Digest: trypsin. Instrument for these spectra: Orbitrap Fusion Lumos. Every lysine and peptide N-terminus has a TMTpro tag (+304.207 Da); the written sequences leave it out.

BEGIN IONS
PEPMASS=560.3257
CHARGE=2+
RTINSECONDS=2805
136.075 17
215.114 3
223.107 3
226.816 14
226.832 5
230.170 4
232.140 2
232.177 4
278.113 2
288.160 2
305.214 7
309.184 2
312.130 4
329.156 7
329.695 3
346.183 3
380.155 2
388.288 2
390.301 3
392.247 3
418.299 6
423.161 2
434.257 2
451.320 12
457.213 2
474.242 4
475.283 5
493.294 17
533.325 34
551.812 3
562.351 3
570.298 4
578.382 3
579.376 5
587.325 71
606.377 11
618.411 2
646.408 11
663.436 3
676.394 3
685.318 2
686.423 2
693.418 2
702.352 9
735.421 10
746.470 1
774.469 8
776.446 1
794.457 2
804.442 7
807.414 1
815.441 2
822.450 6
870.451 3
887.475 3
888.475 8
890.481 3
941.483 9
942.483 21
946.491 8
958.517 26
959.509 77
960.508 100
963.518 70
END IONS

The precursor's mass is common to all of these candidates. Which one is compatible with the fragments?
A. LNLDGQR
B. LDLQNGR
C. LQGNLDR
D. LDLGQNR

It is B, LDLQNGR. b and y ions with a match: 2 for A, 9 for B, 2 for C and 6 for D.

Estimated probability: 0.98
Fragment assignments:
- y(2)-NH3, 215.114
- y(2), 232.140
- tag ion, 305.214
- y(3)-NH3, 329.156
- y(3), 346.183
- a(1), 390.301
- b(1), 418.299
- y(4)-NH3, 457.213
- y(4), 474.242
- b(2), 533.325
- p-NH3++, 551.812
- y(5)-NH3, 570.298
- y(5), 587.325
- a(3), 618.411
- b(3), 646.408
- y(6), 702.352
- a(4), 746.470
- b(4), 774.469